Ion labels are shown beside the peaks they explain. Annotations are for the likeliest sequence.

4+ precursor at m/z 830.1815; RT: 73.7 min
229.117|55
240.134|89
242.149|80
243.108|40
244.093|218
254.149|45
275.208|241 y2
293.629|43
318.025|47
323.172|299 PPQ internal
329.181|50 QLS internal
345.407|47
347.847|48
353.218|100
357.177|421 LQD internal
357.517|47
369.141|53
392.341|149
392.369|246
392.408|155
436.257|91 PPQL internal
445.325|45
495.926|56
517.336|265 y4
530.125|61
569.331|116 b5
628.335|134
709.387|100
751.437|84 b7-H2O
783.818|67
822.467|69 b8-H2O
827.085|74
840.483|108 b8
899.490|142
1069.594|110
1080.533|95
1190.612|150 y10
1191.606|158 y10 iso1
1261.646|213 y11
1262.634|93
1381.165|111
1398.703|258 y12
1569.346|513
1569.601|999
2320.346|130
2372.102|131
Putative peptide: IVLQDISAPPQLSWNSGLHAMQDALDLEKK
Probability correct: 60%
Other possibilities: none of these (40%)

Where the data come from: The sample under study is from Schistosoma mansoni. Adult worms perfused from mice at 45 days, fixed in RNAlater, microdissected; sonicated, RapiGest denaturation, reduction/alkylation, trypsin digestion; nano-LC-MS/MS DDA on Q Exactive HF, Orbitrap Fusion (CID/HCD) or Q Exactive (geLC). Sample details: material: esophageal fragment; time: adult, 45 days after mouse infection. Protease used: trypsin.